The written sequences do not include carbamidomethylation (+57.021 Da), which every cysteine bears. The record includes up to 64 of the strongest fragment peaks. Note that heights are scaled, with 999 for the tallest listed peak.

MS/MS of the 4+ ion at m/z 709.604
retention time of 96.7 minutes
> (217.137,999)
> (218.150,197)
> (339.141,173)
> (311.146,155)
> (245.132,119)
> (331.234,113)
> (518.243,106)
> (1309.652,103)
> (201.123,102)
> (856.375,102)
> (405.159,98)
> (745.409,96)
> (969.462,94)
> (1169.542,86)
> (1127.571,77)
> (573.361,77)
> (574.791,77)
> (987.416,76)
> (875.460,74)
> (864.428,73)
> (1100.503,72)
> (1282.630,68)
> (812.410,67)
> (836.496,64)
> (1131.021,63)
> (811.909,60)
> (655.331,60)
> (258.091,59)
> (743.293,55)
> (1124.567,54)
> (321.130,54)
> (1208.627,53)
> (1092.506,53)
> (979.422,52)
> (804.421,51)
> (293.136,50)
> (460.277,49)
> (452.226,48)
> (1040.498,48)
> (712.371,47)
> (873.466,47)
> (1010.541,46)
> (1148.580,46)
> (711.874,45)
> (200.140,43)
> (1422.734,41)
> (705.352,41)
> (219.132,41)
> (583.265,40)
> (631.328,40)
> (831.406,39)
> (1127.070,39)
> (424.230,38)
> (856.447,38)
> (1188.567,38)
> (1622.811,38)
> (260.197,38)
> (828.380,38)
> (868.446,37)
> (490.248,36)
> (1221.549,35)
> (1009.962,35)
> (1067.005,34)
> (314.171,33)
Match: MIGGSHPCFIIAEIGQNHQGDIEIAK
ID confidence: confident, 99%
Close rivals: none
Formula: C123H195N35O38S2; Calculated monoisotopic mass: 2834.3844 Da; Share of listed intensity explained: 67%; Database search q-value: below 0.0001; Precursor neutral mass: 2834.387 Da; Stretches of unproven order: M1-I2, G3-H6, P7-F9, A12-E13, G15-Q16, N17-H18, G20-D21, A25-K26
Matched peaks:
y2-H2O+	200.14
y2-NH3+	201.12
a2+	217.14
y2+	218.15
b2+	245.13
internal PC	258.09
internal IAE	314.17
y3+	331.23
internal GGSH	339.14
internal PCF	405.16
y4+	460.28
internal PCFI	518.24
y5+	573.36
b6+	583.27
internal PCFII	631.33
y12++	655.33
parent-NH3++++	705.35
y13++	711.87
y13++ isotope	712.37
y7+	745.41
y15++	811.91
y15++ isotope	812.41
y8-NH3+	856.45
y24+++	864.43
y16++	868.45
y8+	873.47
b9+	987.42
b10+	1100.50
y10+	1124.57
y20++	1127.07
y20++ isotope	1127.57
b22++	1188.57
y12+	1309.65
y13+	1422.73
y15+	1622.81

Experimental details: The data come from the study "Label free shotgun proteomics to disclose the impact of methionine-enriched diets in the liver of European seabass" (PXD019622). Sample organism: Dicentrarchus labrax. Experimental condition: material: liver; time: 85 days of feeding. The digest was prepared with trypsin. Acquisition was done on Q Exactive.